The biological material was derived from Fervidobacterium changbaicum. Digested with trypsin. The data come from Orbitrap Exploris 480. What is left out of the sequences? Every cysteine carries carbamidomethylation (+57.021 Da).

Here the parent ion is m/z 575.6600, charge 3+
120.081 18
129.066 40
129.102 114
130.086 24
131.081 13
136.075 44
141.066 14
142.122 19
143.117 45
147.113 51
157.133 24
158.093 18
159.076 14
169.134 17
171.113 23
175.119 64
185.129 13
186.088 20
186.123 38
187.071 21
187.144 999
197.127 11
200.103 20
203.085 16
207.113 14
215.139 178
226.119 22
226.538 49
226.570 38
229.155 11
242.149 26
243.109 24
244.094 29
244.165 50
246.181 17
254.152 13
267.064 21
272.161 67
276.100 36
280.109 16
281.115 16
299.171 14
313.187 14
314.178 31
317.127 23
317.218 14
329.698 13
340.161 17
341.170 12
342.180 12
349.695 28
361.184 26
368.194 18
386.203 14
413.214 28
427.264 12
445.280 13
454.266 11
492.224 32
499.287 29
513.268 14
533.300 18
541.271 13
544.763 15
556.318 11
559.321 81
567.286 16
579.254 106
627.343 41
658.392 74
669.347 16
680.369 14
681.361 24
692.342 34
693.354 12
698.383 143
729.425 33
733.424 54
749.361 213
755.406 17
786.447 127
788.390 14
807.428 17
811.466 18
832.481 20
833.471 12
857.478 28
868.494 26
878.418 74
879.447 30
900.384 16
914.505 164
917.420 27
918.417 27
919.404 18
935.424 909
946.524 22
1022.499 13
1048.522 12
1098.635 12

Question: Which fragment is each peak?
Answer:
m/z 147.113: y1
m/z 246.181: y2
m/z 317.218: y3
m/z 445.280: y4
m/z 559.321: y5
m/z 658.392: y6
m/z 329.698: y6(2+)
m/z 729.425: y7
m/z 786.447: y8
m/z 857.478: y9
m/z 914.505: y10
m/z 1098.635: y12
m/z 186.123: b2
m/z 386.203: b4
m/z 499.287: b5
m/z 627.343: b6
m/z 314.178: b6(2+)
m/z 698.383: b7
m/z 349.695: b7(2+)
m/z 811.466: b8
m/z 868.494: b9
m/z 129.102: y1-H2O
m/z 130.086: y1-NH3
m/z 229.155: y2-NH3
m/z 427.264: y4-H2O
m/z 120.081: b3-H2O(2+)
m/z 368.194: b4-H2O
m/z 680.369: b7-H2O
m/z 681.361: b7-NH3
m/z 186.088: GAG internal
m/z 200.103: AGA internal
m/z 242.149: AIG internal
m/z 299.171: QAV internal
m/z 313.187: IQA internal
m/z 342.180: VNQ internal
m/z 413.214: AVNQ internal

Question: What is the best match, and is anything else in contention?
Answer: GKAEIQAIGAGAVNQAVK (secure)
Further peaks fit a co-eluting peptide: TIGEGLSMGER/2 at m/z 575.28, with y1 175.119, b2 215.139, b3 272.161, y3 361.184, y4 492.224, y5 579.254, y6 692.342, y7 749.361, y9 935.424